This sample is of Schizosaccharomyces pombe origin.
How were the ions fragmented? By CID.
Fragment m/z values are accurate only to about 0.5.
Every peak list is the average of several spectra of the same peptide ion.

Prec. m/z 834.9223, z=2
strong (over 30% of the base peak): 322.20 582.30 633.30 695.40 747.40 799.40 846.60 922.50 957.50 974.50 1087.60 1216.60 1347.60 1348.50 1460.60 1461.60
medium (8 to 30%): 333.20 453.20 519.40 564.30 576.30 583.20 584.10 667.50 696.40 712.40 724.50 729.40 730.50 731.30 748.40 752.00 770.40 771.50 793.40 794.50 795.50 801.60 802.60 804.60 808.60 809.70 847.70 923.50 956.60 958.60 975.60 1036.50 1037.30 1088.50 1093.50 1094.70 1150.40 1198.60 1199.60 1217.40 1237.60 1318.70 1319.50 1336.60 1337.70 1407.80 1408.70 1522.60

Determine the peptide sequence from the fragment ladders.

For the precursor at m/z 834.9223 in charge state 2+, the neutral mass is 1667.830 Da.

Reading from the C-terminal end, the y series starts at water plus a proton (19.018):
y? 333.20: +314.18 = a gap (could be K/Q + W, in either order)
y? 519.40: +186.20 = a gap (could be W, or A + D, or E + G, or S + V, in either order)
y? 576.30: +56.90 = G
y? 633.30: +57.00 = G
y? 747.40: +114.10 = N
y? 846.60: +99.20 = V
y? 974.50: +127.90 = K/Q
y? 1087.60: +113.10 = L/I
y? 1216.60: +129.00 = E
y? 1347.60: +131.00 = M
y? 1460.60: +113.00 = L/I
The gap from the last y ion to the whole peptide (MH+) is 208.24, which corresponds to a gap (could be A + H, in either order)

Series: b; read from: N-terminus; start: a proton (1.007):
b? 322.20: +321.19 = residues left unassigned
b? 453.20: +131.00 = M
b? 582.30: +129.10 = E
b? 695.40: +113.10 = L/I
b? 922.50: +227.10 = a gap (could be A + R, or K/Q + V, or L/I + N, in either order)
b? 1036.50: +114.00 = N
b? 1093.50: +57.00 = G
b? 1237.60: +144.10 = a gap (could be G + S, in either order)
b? 1336.60: +99.00 = V
b? 1407.80: +71.20 = A
b? 1522.60: +114.80 = D
Last b ion to MH+ minus water: 128.23 = K/Q

Joining the ladders at b 1237.60 and y 519.40: 87.16 = S

Result: (208.24 Da)LMEL(K/Q)VNGGSVAD(K/Q), incomplete where a mass is shown. Read L as L or I.

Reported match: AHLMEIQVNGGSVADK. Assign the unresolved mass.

AH accounts for the 208.24 gap (calc. 208.096).
Its calculated mass is 1667.830 Da, and the precursor gives 1667.830.

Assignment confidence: 99%
Fragment annotation: 747.40 -> y8, 695.40 -> b6, 974.50 -> y10, 1087.60 -> y11, 1460.60 -> y14, 1347.60 -> y13, 922.50 -> b8, 1216.60 -> y12, 957.50 -> y10-NH3, 582.30 -> b5, 1348.50 -> y13 M+1, 322.20 -> b3, 1461.60 -> y14 M+1, 846.60 -> y9, 799.40 -> y15++, 633.30 -> y7, 1217.40 -> y12 M+1, 1088.50 -> y11 M+1, 923.50 -> b8 M+1, 748.40 -> y8 M+1, 1093.50 -> b10, 975.60 -> y10 M+1, 1036.50 -> b9, 1318.70 -> b13-H2O, 696.40 -> b6 M+1, 958.60 -> y10-NH3 M+1, 583.20 -> b5 M+1, 1094.70 -> b10 M+1, 576.30 -> y6, 847.70 -> y9 M+1, 1522.60 -> b15, 1407.80 -> b14, 1336.60 -> b13, 333.20 -> y3, 564.30 -> b5-H2O, 1198.60 -> y12-H2O, 1319.50 -> b13-H2O M+1, 1037.30 -> b9 M+1, 1408.70 -> b14 M+1, 1337.70 -> b13 M+1, 453.20 -> b4, 1237.60 -> b12, 519.40 -> y5, 729.40 -> y8-H2O